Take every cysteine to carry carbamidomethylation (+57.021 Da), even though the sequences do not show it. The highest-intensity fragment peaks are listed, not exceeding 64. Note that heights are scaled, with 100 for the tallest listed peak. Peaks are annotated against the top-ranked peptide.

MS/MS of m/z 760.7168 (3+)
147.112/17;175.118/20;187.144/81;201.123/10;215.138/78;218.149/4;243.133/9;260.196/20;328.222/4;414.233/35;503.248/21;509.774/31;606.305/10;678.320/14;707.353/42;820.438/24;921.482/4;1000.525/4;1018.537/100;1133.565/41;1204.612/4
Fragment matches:
147.112  y1
187.144  a2
201.123  y2-NH3
215.138  b2
218.149  y2
243.133  internal-LE
328.222  b3
509.774  y10^2
606.305  y6
707.353  y7
820.438  y8
921.482  y9
1000.525  y10-H2O
1018.537  y10
1133.565  y11
1204.612  y12
Top hit: TLLETTAQM[+15.9949]AADPTLTTSAQ[+0.9840]AK
Confidence in the match: strong, 95%
Formula: C95H162N24O38S; Share of listed intensity explained: 81%; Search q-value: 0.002; Precursor neutral mass: 2279.129 Da

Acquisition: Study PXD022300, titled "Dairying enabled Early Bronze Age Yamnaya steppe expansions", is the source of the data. Sample details: organism: Homo sapiens; material: dental calculus (ancient). Digestion protease: trypsin. Mass spectrometer: Q Exactive HF.